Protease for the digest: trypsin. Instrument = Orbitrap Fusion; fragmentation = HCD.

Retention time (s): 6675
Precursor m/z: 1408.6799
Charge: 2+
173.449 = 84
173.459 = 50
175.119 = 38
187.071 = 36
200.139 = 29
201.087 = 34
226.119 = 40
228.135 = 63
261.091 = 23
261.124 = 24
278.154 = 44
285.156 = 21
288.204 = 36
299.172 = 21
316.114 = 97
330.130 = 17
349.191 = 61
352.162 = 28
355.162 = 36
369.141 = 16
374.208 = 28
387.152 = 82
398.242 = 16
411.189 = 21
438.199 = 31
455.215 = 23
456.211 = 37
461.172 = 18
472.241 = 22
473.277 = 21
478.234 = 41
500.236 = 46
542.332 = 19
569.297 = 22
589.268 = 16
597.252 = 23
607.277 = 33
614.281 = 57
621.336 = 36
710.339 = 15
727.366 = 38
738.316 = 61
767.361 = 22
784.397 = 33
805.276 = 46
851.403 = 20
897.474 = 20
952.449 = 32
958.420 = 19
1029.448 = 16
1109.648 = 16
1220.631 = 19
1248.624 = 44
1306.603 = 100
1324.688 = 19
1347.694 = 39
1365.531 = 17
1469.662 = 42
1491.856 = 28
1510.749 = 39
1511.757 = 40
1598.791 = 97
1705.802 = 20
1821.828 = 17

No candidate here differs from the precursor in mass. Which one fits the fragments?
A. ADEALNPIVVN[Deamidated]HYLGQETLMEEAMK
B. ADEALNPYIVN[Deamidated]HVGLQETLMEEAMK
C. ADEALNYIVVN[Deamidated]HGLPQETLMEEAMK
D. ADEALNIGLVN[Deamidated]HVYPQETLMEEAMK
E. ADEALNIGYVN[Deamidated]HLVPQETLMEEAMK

D, ADEALNIGLVN[Deamidated]HVYPQETLMEEAMK.

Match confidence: 98%
Peak identities: 187.071 [b2+], 200.139 [int(LN-CO)], 201.087 [int(EA)], 226.119 [int(PQ)], 228.135 [int(LN)], 261.091 [int(ME)], 261.124 [y2-NH3+], 278.154 [y2+], 285.156 [int(NIG)], 299.172 [int(ALN)], 316.114 [b3+], 330.130 [int(EEA)], 349.191 [y3+], 352.162 [int(VN[Deamidated]H)], 355.162 [int(PQE)], 369.141 [b4-H2O+], 387.152 [b4+], 398.242 [int(LNIG)], 456.211 [int(PQET)], 461.172 [int(MEEA)], 472.241 [a5+], 478.234 [y4+], 500.236 [b5+], 569.297 [int(PQETL)], 589.268 [y5-H2O+], 597.252 [b6-NH3+], 607.277 [y5+], 614.281 [b6+], 710.339 [b7-NH3+], 727.366 [b7+], 738.316 [y6+], 767.361 [b8-NH3+], 851.403 [y7+], 897.474 [b9+], 952.449 [y8+], 1220.631 [a12+], 1248.624 [b12+], 1306.603 [y11+], 1347.694 [b13+], 1469.662 [y12+], 1510.749 [b14+], 1511.757 [b14+ M+1], 1705.802 [y14+]